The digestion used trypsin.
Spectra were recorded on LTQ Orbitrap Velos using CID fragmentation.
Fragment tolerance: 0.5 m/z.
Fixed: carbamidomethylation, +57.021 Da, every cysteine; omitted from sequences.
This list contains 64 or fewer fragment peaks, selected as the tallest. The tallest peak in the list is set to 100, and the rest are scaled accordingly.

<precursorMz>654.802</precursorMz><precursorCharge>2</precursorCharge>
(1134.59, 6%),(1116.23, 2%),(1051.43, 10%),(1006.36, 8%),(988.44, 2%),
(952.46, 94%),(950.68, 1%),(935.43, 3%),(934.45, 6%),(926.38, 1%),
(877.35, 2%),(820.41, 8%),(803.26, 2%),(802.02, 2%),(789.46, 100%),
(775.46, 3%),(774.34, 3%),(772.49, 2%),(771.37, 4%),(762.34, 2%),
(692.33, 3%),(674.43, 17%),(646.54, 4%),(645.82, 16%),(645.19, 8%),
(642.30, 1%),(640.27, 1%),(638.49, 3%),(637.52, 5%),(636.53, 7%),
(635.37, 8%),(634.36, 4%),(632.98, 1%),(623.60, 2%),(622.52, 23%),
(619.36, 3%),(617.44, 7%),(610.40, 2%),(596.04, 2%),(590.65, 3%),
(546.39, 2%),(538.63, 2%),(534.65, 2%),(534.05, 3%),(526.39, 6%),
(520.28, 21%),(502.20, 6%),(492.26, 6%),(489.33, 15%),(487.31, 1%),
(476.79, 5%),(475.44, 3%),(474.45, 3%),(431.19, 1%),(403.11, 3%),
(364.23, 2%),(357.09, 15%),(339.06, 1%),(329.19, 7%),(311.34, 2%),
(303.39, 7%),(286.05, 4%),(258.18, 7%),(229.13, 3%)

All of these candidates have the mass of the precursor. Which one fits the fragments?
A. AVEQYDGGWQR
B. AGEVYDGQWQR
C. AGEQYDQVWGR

It is B, AGEVYDGQWQR.

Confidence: very strong
Fragment matches: y2 = 303.39 | y3 = 489.33 | y4 = 617.44 | y5 = 674.43 | y6 = 789.46 | y7 = 952.46 | y7(2+) = 476.79 | y8 = 1051.43 | y8(2+) = 526.39 | y10(2+) = 619.36 | b3 = 258.18 | b4 = 357.09 | b5 = 520.28 | b6 = 635.37 | b7 = 692.33 | b8 = 820.41 | b9 = 1006.36 | b10 = 1134.59 | y6-H2O = 771.37 | y7-H2O = 934.45 | b5-H2O = 502.20 | b9-H2O = 988.44 | a5 = 492.26 | precursor-H2O(2+) = 645.82